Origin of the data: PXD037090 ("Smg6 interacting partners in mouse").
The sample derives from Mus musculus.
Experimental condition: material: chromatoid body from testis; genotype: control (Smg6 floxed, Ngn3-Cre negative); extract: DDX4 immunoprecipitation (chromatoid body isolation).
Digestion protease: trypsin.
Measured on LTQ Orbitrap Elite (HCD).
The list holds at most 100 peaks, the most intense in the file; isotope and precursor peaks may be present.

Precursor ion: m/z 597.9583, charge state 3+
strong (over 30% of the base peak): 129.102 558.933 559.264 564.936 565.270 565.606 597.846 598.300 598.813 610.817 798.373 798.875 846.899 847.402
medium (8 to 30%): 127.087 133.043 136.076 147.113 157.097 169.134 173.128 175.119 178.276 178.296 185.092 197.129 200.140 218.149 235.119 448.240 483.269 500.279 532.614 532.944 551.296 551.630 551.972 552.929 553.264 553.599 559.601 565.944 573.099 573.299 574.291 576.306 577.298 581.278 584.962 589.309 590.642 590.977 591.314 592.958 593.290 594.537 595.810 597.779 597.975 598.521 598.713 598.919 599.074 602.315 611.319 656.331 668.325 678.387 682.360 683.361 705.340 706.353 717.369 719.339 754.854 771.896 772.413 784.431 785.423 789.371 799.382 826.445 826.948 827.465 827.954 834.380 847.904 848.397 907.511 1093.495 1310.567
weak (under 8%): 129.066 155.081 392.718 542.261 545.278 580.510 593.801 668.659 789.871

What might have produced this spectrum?
VPSAKTN(deam)GTTEEQTEAK
P(correct): 95%

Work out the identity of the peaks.
y1-H2O 129.102 | y1 147.113 | a2 169.134 | b2 197.129 | y2-H2O 200.140 | y2 218.149 | y4 448.240 | y16+++ 564.936 | y16+++ isotope 565.270 | y16+++ 2nd isotope 565.606 | y16+++ 3rd isotope 565.944 | y6 705.340 | y13++ 719.339 | y14++ 754.854 | y15-H2O++ 789.371 | y15-H2O++ isotope 789.871 | y15++ 798.373 | y15++ isotope 798.875 | y15++ 2nd isotope 799.382 | y7 834.380 | y16++ 846.899 | y16++ isotope 847.402 | y16++ 2nd isotope 847.904 | y10 1093.495